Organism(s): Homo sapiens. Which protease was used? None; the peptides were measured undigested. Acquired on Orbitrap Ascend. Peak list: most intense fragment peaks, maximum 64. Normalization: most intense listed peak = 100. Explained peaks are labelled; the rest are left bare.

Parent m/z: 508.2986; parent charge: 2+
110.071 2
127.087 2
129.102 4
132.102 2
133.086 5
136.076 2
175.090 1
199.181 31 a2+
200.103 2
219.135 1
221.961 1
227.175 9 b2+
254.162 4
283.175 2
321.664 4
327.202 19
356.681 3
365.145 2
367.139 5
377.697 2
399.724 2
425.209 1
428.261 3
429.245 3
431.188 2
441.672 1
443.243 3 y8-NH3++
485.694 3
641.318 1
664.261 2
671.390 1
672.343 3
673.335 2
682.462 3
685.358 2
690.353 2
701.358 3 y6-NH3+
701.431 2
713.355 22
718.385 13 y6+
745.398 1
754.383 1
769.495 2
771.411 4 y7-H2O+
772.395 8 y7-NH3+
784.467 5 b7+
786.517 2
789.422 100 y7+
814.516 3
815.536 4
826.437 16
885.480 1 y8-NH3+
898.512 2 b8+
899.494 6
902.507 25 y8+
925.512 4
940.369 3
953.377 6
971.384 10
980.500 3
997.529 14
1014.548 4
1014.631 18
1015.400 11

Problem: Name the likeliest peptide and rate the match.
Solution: ILATRTQNV
Confidence in the match: confident, 99%

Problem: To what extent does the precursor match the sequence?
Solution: m/z (calc) = 508.2984; error = +0.4 ppm.